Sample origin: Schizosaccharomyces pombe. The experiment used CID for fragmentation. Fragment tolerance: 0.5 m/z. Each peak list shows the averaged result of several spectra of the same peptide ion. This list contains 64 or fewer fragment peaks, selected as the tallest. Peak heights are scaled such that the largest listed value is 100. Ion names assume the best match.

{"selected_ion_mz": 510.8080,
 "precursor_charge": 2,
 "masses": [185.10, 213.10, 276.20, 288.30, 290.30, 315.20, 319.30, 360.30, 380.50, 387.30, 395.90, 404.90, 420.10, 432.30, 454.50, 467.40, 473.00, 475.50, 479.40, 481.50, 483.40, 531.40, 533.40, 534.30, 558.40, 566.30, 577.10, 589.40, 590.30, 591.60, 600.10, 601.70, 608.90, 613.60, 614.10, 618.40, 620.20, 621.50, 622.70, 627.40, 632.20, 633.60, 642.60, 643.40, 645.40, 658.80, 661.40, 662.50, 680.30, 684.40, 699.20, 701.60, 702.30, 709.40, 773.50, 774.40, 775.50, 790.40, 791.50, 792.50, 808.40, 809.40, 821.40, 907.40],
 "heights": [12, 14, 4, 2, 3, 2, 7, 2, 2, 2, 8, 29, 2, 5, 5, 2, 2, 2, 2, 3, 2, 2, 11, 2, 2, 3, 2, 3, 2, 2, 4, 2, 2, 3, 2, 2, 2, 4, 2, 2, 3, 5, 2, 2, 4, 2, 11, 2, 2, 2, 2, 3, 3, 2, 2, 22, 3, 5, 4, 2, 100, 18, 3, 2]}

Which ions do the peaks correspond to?
319.30,y(3)
432.30,y(4)
533.40,y(5)
661.40,y(6)
808.40,y(7)
404.90,y(7)++
907.40,y(8)
213.10,b(2)
589.40,b(5)
702.30,b(6)
790.40,y(7)-H2O
395.90,y(7)-H2O++
684.40,b(6)-H2O
185.10,a(2)
534.30,y(5) 13C
662.50,y(6) 13C
809.40,y(7) 13C

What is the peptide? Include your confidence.
LVFQTITAK (firm)

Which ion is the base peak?
Peak m/z 808.40 -> y(7): the last 7 residues (FQTITAK), charge 1+.

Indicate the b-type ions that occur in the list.
b2, b5 and b6.

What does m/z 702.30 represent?
That's b(6) at m/z 702.30, in other words the first 6 residues (LVFQTI), charge 1+.